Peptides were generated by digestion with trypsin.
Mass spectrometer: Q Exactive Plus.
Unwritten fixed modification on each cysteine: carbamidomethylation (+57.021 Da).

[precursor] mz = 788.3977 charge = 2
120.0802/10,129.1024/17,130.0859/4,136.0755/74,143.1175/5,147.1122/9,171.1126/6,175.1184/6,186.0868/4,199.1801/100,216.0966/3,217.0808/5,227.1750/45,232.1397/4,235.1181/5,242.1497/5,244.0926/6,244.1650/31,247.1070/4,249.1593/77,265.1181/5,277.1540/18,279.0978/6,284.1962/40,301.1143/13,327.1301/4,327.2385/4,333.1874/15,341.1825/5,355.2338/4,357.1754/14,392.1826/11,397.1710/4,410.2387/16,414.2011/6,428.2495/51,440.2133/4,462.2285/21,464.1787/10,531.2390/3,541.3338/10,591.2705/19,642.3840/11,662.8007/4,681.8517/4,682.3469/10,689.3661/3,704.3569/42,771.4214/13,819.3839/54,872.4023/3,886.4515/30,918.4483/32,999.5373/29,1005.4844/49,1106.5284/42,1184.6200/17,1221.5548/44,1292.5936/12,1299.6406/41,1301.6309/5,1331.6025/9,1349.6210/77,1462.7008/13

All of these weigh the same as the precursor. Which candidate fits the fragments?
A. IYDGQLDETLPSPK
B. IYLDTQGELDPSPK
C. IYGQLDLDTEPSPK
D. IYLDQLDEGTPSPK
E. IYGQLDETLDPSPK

A, peptide IYDGQLDETLPSPK. Matching the b and y ions to the spectrum gives 13 for A, 6 for B, 9 for C, 6 for D and 9 for E.

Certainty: secure
Annotation:
a2: 249.1593
Y immonium: 136.0755
y4: 428.2495
y12: 1299.6406
y2: 244.1650
y8: 886.4515
y9: 999.5373
b2: 277.1540
y1-H2O: 129.1024
y11: 1184.6200
y4-H2O: 410.2387
QLD internal: 357.1754
y13: 1462.7008
DGQ internal: 301.1143
y7: 771.4214
b3: 392.1826
y6: 642.3840
YDGQ internal: 464.1787
y5: 541.3338
y1: 147.1122
DGQL internal: 414.2011
y1-NH3: 130.0859